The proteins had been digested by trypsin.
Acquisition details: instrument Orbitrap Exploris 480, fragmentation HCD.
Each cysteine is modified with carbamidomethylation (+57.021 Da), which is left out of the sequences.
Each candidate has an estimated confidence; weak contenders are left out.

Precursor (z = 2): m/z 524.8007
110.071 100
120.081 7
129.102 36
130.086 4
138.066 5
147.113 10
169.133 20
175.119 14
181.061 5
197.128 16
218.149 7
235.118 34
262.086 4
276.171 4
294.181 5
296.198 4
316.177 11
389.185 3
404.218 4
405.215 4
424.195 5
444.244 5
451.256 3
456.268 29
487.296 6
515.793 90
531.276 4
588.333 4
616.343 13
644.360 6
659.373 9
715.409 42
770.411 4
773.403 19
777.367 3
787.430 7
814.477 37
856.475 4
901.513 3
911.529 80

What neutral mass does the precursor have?
Using (m/z − 1.00728) × 2, the mass is 1047.587 Da.

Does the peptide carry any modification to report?
Negative.

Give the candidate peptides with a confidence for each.
- HPVVEQALR: 99%

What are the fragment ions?
imm H = 110.071, PV-CO internal = 169.133, y1 = 175.119, PV internal = 197.128, b2 = 235.118, PVV internal = 296.198, b3-H2O = 316.177, y8(2+) = 456.268, y4 = 487.296, precursor-H2O(2+) = 515.793, y5 = 616.343, y6 = 715.409, y7 = 814.477, y8 = 911.529
Probably co-isolated: FKELSPEAK, 2+, precursor 524.79. Ions: y1 = 147.113, y2 = 218.149, b2 = 276.171, b3 = 405.215, y4 = 444.244, y5 = 531.276, y6 = 644.360, y7 = 773.403